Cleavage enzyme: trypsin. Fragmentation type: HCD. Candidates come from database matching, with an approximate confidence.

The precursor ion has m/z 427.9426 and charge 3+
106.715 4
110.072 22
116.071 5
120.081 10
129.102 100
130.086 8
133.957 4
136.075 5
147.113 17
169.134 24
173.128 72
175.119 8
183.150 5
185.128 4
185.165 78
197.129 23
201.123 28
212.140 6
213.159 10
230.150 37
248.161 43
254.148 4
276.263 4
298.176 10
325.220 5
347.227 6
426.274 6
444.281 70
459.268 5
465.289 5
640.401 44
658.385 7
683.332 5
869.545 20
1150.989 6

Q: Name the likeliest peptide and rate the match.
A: LVTVTKPVPVTK
Posterior probability: 99%

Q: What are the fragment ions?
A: [(147.113, "y1"), (248.161, "y2"), (347.227, "y3"), (444.281, "y4"), (640.401, "y6"), (869.545, "y8"), (213.159, "b2"), (129.102, "y1-18"), (130.086, "y1-17"), (230.150, "y2-18"), (116.071, "y2-17^2+"), (426.274, "y4-18"), (185.165, "a2"), (169.134, "int(PV-28)"), (173.128, "int(VT-28)"), (197.129, "int(PV)"), (201.123, "int(VT)"), (298.176, "int(PVT)"), (325.220, "int(KPV)")]

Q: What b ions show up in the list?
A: b2.

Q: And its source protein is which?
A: Zinc finger protein 512B (ZNF512B, Q96KM6), residues 281 to 292.

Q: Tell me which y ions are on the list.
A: y1, y2, y3, y4, y6 and y8.

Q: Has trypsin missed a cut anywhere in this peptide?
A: None.